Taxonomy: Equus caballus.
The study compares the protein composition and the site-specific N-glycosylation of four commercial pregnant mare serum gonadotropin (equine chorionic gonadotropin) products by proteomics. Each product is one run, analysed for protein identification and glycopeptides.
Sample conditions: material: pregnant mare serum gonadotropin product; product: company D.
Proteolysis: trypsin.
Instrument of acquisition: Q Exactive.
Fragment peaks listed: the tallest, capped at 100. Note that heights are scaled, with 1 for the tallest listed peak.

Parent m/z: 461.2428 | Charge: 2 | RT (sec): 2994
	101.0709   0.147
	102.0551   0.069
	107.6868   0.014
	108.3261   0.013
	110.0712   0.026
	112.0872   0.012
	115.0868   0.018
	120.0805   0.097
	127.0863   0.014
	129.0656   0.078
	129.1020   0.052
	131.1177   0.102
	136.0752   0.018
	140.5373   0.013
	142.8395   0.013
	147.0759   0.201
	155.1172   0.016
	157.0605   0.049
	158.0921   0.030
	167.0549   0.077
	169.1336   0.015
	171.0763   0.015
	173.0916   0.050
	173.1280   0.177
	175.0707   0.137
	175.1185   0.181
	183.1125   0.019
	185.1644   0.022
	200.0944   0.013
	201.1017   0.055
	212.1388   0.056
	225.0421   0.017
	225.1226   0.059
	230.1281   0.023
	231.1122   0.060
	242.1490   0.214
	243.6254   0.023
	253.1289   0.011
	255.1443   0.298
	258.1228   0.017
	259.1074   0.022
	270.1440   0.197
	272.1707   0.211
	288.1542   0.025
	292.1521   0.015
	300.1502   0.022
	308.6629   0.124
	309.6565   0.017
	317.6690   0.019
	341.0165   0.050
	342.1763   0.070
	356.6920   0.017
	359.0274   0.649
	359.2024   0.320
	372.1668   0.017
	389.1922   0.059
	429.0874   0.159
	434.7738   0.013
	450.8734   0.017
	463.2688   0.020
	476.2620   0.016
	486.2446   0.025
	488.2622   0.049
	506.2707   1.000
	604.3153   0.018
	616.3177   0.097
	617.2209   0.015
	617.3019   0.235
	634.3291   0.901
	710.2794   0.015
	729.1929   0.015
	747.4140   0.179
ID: SSIQFSPR, very strong, 99%
Modifications: none; Formula: C40H64N12O13; Mass error: -0.6 ppm; Share of listed intensity explained: 67%; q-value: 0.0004; Protein: Multimerin-1 (MMRN1, F7A1S2); Residues: 122-129
Peaks accounted for:
- y1, 175.1185
- y2, 272.1707
- y3, 359.2024
- y4, 506.2707
- y5, 634.3291
- y5^2, 317.6690
- y6, 747.4140
- b2, 175.0707
- b3, 288.1542
- y1-17, 158.0921
- y2-17, 255.1443
- y3-17, 342.1763
- y4-18, 488.2622
- y5-18, 616.3177
- y5-17, 617.3019
- y5-18^2, 308.6629
- b2-18, 157.0605
- b3-18, 270.1440
- a2, 147.0759
- internal IQ, 242.1490
- imm. Q, 101.0709
- imm. R-17, 112.0872
- imm. F, 120.0805